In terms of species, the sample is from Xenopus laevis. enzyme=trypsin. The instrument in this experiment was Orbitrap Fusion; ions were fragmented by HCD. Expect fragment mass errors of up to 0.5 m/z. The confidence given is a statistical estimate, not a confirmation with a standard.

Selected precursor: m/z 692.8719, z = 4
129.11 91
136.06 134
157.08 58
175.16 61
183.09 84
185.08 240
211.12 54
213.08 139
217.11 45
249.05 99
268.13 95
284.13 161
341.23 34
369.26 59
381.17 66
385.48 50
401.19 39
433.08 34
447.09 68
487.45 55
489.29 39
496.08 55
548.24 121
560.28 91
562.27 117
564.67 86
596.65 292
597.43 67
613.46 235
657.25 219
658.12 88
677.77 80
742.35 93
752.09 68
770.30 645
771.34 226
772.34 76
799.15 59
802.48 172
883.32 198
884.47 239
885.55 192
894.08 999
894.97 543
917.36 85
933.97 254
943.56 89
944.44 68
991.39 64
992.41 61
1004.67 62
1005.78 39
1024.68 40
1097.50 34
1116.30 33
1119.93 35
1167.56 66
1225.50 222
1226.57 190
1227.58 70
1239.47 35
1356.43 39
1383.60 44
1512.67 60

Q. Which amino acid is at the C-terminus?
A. Arginine (R)

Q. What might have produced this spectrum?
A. {"LPPGEYIIVPSTFEPHKEADFIIR": "99%"}

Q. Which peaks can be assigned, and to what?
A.
mz,ion
136.06,Imm-Y
157.08,y(1)-H2O
175.16,y(1)
183.09,a(2)
211.12,b(2)
401.19,y(3)
548.24,y(4)
564.67,y(9)²⁺
596.65,y(15)³⁺
613.46,y(10)²⁺
657.25,b(6)
658.12,b(6) 13C
677.77,y(11)²⁺
742.35,a(7) or y(12)-H2O²⁺
770.30,b(7)
771.34,b(7) 13C
883.32,b(8)
894.08,y(15)²⁺
943.56,y(16)²⁺
1225.50,y(10)
1226.57,y(10) 13C

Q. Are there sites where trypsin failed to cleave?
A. Total missed: 1 (after K17).

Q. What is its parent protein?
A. Calpain-1 catalytic subunit (capn11.L, Q6PAF2), residues 480 to 503.

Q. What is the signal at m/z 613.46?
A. m/z 613.46 corresponds to y(10)²⁺, i.e. the last 10 residues (PHKEADFIIR), charge 2+.